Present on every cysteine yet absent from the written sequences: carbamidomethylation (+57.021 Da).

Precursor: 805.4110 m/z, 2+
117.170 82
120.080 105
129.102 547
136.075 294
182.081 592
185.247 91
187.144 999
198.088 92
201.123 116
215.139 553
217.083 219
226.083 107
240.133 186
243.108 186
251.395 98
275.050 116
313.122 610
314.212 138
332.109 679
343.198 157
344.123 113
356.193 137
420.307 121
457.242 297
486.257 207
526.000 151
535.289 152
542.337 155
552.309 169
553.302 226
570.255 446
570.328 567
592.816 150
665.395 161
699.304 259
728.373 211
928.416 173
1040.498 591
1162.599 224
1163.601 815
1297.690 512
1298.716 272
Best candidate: TLQNILEVEKEMY [confident]
Modified residues: none; Molecular formula: C71H116N16O24S; Protein's organism: Homo sapiens; Precursor neutral mass: 1608.807 Da
Peak assignments: 136.08 -> Y immonium; 182.08 -> y1; 187.14 -> a2; 215.14 -> b2; 243.11 -> int QN; 313.12 -> y2; 343.20 -> b3; 356.19 -> int LQN; 457.24 -> b4; 486.26 -> int EVEK; 552.31 -> b5-18; 553.30 -> b5-17; 570.26 -> y4; 570.33 -> b5; 665.40 -> b6-18; 699.30 -> y5; 1040.50 -> y8; 1297.69 -> b11

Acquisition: The sample comes from Homo sapiens. For these spectra the fragmentation method was HCD.